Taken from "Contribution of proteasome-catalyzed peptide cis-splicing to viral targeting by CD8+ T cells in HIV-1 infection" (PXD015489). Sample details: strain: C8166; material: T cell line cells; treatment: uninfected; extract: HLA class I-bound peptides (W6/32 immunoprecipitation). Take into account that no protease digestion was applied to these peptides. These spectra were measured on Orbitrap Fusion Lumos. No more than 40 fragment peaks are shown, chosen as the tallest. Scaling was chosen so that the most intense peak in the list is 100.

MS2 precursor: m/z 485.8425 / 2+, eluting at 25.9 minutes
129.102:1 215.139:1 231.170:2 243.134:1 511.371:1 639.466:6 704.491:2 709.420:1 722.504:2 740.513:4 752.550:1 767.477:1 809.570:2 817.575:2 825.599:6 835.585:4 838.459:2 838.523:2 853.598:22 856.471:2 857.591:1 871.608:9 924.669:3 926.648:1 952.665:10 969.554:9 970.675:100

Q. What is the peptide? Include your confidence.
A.
- LLRKKTLV (prob. 0.99)

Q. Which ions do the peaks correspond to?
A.
- 231.170: y2+
- 511.371: b4+
- 639.466: b5+
- 722.504: b6-H2O+
- 740.513: b6+
- 825.599: a7+
- 835.585: b7-H2O+
- 853.598: b7+
- 857.591: y7+
- 970.675: precursor+

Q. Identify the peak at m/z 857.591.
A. The signal at m/z 857.591 is annotated y7+: the last 7 residues (LRKKTLV), charge 1+.